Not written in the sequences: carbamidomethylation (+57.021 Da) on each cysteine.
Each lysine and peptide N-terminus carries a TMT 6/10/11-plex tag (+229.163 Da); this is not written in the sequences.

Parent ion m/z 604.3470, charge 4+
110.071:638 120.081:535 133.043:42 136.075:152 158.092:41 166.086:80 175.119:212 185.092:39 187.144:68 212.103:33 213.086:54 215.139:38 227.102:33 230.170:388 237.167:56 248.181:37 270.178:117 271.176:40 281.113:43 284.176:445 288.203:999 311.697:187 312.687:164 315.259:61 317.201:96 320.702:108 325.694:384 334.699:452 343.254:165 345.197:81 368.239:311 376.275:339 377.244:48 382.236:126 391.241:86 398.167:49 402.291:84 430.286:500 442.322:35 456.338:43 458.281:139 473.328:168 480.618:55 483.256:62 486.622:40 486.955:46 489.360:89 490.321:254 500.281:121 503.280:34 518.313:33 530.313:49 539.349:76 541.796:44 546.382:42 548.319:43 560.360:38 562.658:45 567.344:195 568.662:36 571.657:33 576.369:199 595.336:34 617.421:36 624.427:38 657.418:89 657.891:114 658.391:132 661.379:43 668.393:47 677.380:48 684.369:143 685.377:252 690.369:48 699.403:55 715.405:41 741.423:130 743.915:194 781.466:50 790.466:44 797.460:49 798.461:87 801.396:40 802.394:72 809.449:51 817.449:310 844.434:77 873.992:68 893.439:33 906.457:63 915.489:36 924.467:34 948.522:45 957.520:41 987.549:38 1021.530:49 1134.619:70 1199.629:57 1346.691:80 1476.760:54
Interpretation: SLHTLFGDKLCAIPN(+0.98)LR, probability 99%
PTMs: deamidation on N15
Molecular formula: C103[13C]8H182N26[15N]2O29S
Calculated mass: 2413.3557 Da
Backbone bonds with an ion: 13 of 16
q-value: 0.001
From protein: Albumin (Alb, P07724)
Precursor neutral mass: 2413.359 Da
Order not fixed by the main ion series: C11-I13, P14-N15
Fragment assignments: 175.119 = y1; 288.203 = y2; 500.281 = y4; 844.434 = y7; 957.520 = y8; 657.891 = y9++; 715.405 = y10++; 743.915 = y11++; 817.449 = y12++; 873.992 = y13++; 317.201 = b1; 430.286 = b2; 567.344 = b3; 284.176 = b3++; 668.393 = b4; 334.699 = b4++; 391.241 = b5++; 486.622 = b9+++; 158.092 = y1-NH3; 271.176 = y2-NH3; 483.256 = y4-NH3; 325.694 = b4-H2O++; 382.236 = b5-H2O++; 541.796 = b8-H2O++; 402.291 = a2; 539.349 = a3; 185.092 = int. PN(+0.98)-CO; 187.144 = int. TL-CO; 213.086 = int. PN(+0.98); 215.139 = int. TL; 530.313 = int. GDK; 677.380 = int. FGDK; 110.071 = immonium H; 120.081 = immonium F; 133.043 = immonium C(cam); 230.170 = cleaved tag; 486.955 = b9+++ iso1; 658.391 = y9++ iso1

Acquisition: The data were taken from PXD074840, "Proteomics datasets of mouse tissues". Sampled organism(s): Mus musculus. Recorded for this sample: strain: C57BL/6N; sex: male and female mixed in TMT set. Digestion: trypsin. The measurements used Orbitrap Exploris 240 as the mass spectrometer and HCD for fragmentation.